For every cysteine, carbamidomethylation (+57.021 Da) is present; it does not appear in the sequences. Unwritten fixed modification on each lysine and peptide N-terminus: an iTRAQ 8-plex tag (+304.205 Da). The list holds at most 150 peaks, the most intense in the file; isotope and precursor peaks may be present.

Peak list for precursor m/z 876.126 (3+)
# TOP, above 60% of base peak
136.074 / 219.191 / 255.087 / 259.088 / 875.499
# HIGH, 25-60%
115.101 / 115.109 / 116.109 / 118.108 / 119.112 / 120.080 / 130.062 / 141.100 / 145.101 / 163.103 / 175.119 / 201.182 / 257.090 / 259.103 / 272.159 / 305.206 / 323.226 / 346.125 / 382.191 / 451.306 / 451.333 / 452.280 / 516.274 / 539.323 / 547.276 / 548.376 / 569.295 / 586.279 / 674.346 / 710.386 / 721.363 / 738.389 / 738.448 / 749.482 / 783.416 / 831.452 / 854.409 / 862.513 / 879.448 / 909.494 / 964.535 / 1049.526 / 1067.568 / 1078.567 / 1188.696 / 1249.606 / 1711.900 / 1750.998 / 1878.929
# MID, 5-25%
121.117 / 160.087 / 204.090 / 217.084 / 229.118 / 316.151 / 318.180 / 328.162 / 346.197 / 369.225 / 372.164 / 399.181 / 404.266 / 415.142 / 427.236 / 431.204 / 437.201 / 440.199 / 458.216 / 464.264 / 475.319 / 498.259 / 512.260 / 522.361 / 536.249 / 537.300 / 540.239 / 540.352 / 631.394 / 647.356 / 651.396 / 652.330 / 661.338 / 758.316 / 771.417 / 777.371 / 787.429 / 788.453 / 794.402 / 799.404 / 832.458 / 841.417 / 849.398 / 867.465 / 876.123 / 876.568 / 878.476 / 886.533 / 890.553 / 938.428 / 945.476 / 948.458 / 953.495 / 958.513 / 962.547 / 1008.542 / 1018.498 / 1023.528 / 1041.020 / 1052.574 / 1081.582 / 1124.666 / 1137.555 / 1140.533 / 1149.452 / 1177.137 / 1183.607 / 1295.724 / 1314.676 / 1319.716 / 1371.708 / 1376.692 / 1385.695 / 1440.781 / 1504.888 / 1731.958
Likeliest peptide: SFSHM[Oxidation]LNLANLAEEVQIAYR
Conf.: 90%
Mods: oxidation on M5 | Chemical formula: C109[13C]7H184N31[15N]O35S | Calculated mass: 2625.3528 Da | Backbone bonds with an ion: 6 of 19 | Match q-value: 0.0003 | Order not shown by the fragments: S1-F2, S3-L6, L8-L11, A12-E13, E14-Y19
Marked peaks:
reporter ion 115.109
reporter ion 116.109
reporter ion 118.108
reporter ion 119.112
reporter ion 121.117
imm. Y 136.074
y1 175.119
b6²⁺ 512.260
b2 539.323
b7²⁺ 569.295
b9-H2O²⁺ 652.330
y7 878.476
b6 1023.528
y9 1078.567
b7 1137.555

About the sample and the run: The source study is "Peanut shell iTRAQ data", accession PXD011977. The sample analysed here came from Arachis hypogaea. Sample details: run type: fraction series; material: shell; extract: high-pH reversed-phase peptide fraction; itraq channels: mixed treatment conditions. Protease used: trypsin. Note that the instrument was TripleTOF 5600.